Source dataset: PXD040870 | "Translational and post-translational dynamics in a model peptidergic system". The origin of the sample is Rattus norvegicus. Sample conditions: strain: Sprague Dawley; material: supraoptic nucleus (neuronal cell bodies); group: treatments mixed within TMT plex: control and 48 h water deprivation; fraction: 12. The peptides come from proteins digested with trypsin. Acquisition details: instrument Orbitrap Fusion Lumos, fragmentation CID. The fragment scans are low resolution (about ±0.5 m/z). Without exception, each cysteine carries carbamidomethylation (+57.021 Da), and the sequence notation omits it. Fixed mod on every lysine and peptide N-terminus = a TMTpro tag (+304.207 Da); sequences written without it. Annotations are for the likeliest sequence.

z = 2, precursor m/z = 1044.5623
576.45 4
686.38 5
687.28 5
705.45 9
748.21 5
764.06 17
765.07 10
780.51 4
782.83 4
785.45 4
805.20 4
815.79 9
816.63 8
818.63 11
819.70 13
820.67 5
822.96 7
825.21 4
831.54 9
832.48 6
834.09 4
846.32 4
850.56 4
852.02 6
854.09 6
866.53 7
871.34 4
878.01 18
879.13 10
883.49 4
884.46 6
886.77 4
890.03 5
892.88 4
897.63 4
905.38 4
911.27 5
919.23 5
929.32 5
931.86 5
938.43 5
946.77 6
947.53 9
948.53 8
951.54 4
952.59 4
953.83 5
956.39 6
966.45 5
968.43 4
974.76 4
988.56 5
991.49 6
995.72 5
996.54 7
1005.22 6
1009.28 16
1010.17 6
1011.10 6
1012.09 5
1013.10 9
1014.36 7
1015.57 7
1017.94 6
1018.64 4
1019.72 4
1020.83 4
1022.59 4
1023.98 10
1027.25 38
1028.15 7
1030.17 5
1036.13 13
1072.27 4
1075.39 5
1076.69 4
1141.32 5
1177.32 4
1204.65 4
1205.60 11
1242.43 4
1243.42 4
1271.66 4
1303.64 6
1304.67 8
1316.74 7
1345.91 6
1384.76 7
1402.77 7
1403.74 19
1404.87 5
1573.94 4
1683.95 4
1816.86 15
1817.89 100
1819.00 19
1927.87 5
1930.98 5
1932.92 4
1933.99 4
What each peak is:
576.45	b3
686.38	y6
705.45	b4
785.45	y7
818.63	b5
866.53	y8-H2O
884.46	y8
947.53	b6
996.54	y9-NH3
1204.65	b8
1303.64	b9
1384.76	b10-H2O
1402.77	b10
1683.95	b13-H2O
1816.86	b14
Best candidate: TGLELEQEVVGLEDPR
Certainty: near certain
Molecular formula: C84[13C]7H151N21[15N]2O32 | Calculated mass: 2087.1071 Da | Share of listed intensity explained: 13% | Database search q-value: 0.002 | From protein: Nestin (Nes, P21263) | Residues: 1381-1396 | Organism: Rattus norvegicus | Measured neutral mass: 2087.110 Da | Order taken from the database: T1-L3, Q7-E8, G11-D14, P15-R16